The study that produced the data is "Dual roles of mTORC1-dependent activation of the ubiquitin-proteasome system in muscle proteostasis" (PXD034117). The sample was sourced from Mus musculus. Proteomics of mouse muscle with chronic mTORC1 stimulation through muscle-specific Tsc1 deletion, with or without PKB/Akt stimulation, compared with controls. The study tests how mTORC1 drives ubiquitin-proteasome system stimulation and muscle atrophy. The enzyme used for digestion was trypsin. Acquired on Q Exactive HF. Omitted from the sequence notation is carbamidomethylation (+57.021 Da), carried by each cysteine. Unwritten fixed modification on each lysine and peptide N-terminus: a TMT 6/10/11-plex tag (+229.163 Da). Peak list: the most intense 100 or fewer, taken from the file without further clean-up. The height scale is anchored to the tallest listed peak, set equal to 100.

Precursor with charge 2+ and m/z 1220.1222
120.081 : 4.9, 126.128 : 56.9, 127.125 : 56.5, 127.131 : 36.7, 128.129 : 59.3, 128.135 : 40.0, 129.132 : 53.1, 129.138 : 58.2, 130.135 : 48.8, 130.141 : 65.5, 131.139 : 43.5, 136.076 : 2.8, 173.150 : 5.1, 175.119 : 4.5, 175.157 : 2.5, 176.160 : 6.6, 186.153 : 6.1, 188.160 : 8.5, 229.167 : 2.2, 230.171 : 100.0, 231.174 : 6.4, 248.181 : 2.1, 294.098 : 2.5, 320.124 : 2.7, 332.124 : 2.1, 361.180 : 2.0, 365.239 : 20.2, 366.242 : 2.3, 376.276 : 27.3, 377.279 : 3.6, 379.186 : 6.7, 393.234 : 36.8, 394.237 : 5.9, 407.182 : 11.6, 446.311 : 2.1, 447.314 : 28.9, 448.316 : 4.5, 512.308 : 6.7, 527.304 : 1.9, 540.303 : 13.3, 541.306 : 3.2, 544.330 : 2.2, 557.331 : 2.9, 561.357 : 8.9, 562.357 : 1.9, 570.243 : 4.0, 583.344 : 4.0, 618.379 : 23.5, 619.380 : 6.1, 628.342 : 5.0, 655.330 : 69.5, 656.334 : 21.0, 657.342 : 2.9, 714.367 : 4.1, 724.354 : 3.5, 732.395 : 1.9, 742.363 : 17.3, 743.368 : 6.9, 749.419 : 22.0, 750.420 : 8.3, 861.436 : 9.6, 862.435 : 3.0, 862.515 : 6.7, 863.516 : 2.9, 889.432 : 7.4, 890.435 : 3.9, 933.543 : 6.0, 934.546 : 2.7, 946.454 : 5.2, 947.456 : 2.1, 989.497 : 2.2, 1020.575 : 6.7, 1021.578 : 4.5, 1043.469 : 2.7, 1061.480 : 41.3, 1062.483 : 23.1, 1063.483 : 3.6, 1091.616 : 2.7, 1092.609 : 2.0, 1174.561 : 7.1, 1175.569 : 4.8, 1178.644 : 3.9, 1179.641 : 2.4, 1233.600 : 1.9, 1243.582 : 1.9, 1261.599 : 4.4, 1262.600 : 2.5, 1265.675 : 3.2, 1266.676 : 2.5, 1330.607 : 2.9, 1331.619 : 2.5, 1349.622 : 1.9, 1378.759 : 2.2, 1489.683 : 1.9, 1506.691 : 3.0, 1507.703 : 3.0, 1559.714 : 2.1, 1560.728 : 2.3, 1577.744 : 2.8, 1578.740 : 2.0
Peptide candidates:
* YFDSFGDLSSASAIMGNAK, 0.99
Modifications: only the fixed ones | Molecular formula: C103[13C]8H169N23[15N]2O34S | Mass error: +4.3 ppm | Cleavages seen: 18 of 18 | Measured neutral mass: 2438.230 Da
Identified fragments:
120.081  immonium F
126.128  reporter
127.125  reporter
127.131  reporter
128.129  reporter
128.135  reporter
129.132  reporter
129.138  reporter
130.135  reporter
130.141  reporter
131.139  reporter
136.076  immonium Y
230.171  tag ion
231.174  tag ion 13C
320.124  int FGD
365.239  a1
366.242  a1 13C
376.276  y1
377.279  y1 13C
393.234  b1
394.237  b1 13C
447.314  y2
448.316  y2 13C
512.308  a2
540.303  b2
541.306  b2 13C
544.330  y3-NH3
561.357  y3
562.357  y3 13C
618.379  y4
619.380  y4 13C
655.330  b3
656.334  b3 13C
657.342  b3 13C2
714.367  a4
724.354  b4-H2O
732.395  y5-NH3
742.363  b4
743.368  b4 13C
749.419  y5
750.420  y5 13C
861.436  a5
862.435  a5 13C
889.432  b5
890.435  b5 13C
933.543  y7
934.546  y7 13C
946.454  b6
947.456  b6 13C
1020.575  y8
1021.578  y8 13C
1043.469  b7-H2O
1061.480  b7
1062.483  b7 13C
1063.483  b7 13C2
1091.616  y9
1174.561  b8
1175.569  b8 13C
1178.644  y10
1179.641  y10 13C
1233.600  a9
1243.582  b9-H2O
1261.599  b9
1262.600  b9 13C
1265.675  y11
1266.676  y11 13C
1330.607  b10-H2O
1331.619  b10-H2O 13C
1378.759  y12
1506.691  b12
1507.703  b12 13C
1559.714  b13-H2O
1560.728  b13-H2O 13C
1577.744  b13
1578.740  b13 13C